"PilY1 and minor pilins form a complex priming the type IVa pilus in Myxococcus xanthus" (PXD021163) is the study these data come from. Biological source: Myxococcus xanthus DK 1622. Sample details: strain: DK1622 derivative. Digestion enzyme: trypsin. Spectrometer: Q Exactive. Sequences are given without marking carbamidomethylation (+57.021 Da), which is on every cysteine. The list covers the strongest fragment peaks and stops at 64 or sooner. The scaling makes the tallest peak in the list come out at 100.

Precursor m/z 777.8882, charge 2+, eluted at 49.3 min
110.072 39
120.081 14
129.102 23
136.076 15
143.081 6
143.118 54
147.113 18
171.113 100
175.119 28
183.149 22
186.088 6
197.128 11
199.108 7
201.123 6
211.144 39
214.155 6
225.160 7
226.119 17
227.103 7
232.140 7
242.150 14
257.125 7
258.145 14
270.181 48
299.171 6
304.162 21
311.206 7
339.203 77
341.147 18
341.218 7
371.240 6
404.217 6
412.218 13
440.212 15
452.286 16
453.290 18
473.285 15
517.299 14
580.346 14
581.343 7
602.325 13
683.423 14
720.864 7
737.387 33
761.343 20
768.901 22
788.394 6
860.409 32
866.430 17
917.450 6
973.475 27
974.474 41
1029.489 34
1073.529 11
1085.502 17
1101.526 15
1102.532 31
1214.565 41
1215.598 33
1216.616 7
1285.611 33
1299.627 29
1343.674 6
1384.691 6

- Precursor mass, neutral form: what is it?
  Mass (neutral) 1553.762 Da, computed as (m/z − 1.00728) × 2.

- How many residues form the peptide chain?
  Residues: 14.

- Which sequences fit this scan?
  AVVAGQYEGYLQEK, probability 0.90

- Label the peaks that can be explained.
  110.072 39 n/a
120.081 14 n/a
129.102 23 y1-H2O
136.076 15 immonium Y
143.081 6 n/a
143.118 54 a2
147.113 18 y1
171.113 100 b2
175.119 28 n/a
183.149 22 n/a
186.088 6 n/a
197.128 11 n/a
199.108 7 n/a
201.123 6 n/a
211.144 39 n/a
214.155 6 n/a
225.160 7 n/a
226.119 17 n/a
227.103 7 n/a
232.140 7 n/a
242.150 14 n/a
257.125 7 internal AGQ
258.145 14 y2-H2O
270.181 48 b3
299.171 6 n/a
304.162 21 n/a
311.206 7 n/a
339.203 77 n/a
341.147 18 n/a
341.218 7 b4
371.240 6 n/a
404.217 6 y3
412.218 13 n/a
440.212 15 n/a
452.286 16 n/a
453.290 18 n/a
473.285 15 n/a
517.299 14 y4
580.346 14 n/a
581.343 7 n/a
602.325 13 n/a
683.423 14 n/a
720.864 7 n/a
737.387 33 y6
761.343 20 n/a
768.901 22 precursor-H2O++
788.394 6 n/a
860.409 32 n/a
866.430 17 y7
917.450 6 n/a
973.475 27 n/a
974.474 41 n/a
1029.489 34 y8
1073.529 11 n/a
1085.502 17 n/a
1101.526 15 n/a
1102.532 31 n/a
1214.565 41 y10
1215.598 33 n/a
1216.616 7 n/a
1285.611 33 y11
1299.627 29 n/a
1343.674 6 n/a
1384.691 6 y12